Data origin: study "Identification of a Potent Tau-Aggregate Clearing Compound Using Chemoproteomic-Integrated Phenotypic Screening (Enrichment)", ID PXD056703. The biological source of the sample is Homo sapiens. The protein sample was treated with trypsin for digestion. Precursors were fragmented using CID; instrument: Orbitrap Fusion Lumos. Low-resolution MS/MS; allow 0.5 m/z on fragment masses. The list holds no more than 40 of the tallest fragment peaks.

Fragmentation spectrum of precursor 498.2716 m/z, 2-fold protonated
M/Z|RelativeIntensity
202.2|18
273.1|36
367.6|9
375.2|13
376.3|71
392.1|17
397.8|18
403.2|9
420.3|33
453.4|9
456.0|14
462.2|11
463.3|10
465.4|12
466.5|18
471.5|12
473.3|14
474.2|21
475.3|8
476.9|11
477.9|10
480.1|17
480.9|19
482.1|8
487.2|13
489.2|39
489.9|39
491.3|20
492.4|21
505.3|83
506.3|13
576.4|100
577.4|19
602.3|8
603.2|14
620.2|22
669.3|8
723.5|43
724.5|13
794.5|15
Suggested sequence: SNAFAEK(+229.16) [0.98]
PTMs: a TMT 6/10/11-plex tag on K7 | Elemental formula: C41[13C]4H71N10[15N]O14 | Monoisotopic mass: 994.5287 Da | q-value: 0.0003 | Protein: Lysocardiolipin acyltransferase 1 (LCLAT1, Q6UWP7) | Residues: 215-221 | Measured neutral mass: 994.529 Da
Peak annotations: 202.2 is b2; 273.1 is b3; 376.3 is y1; 397.8 is y5^2+; 403.2 is b4-NH3; 420.3 is b4; 473.3 is b5-H2O; 474.2 is b5-NH3; 475.3 is b5-NH3 isotope; 489.2 is prec-H2O^2+; 491.3 is b5; 505.3 is y2; 506.3 is y2 isotope; 576.4 is y3; 577.4 is y3 isotope; 602.3 is b6-H2O; 603.2 is b6-NH3; 620.2 is b6; 723.5 is y4; 724.5 is y4 isotope; 794.5 is y5